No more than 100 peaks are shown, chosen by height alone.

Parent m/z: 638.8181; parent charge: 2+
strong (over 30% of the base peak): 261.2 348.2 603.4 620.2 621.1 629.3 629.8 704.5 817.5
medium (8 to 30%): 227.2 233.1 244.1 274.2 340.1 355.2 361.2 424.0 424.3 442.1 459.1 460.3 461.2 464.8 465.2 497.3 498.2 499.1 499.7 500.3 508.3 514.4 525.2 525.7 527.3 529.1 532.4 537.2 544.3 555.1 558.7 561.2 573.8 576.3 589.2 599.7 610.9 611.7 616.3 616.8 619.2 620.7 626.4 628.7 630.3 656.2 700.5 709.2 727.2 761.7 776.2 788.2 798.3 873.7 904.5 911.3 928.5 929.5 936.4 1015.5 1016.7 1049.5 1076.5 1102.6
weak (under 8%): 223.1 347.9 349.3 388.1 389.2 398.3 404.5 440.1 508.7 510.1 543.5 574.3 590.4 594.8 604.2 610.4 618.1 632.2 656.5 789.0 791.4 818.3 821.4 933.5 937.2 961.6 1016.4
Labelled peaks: 704.5 y8; 817.5 y9; 629.8 parent-H2O^2; 348.2 y4; 603.4 y7; 261.2 y3; 532.4 y6; 442.1 b5-H2O; 461.2 y5; 904.5 y10; 1076.5 y12; 460.3 b5; 355.2 b4-H2O; 514.4 y6-H2O; 574.3 y13^2; 961.6 y11
Assignment: EADGSLTAALSGGK
Probability correct: 99%
Mods: none; Molecular formula: C52H89N15O22; Backbone bonds with an ion: 11 of 13; Protein's organism: Prymnesium parvum; Precursor neutral mass: 1275.622 Da; Stretches of unproven order: G12-K14

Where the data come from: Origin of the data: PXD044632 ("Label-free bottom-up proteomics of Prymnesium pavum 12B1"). The sample derives from Prymnesium parvum. Sample conditions: strain: 12B1; material: lyophilized cell pellet; extract: tryptic peptides (urea/SDS lysate). Digestion: trypsin. These are CID spectra acquired on Orbitrap Fusion. Low-resolution MS/MS; allow 0.5 m/z on fragment masses.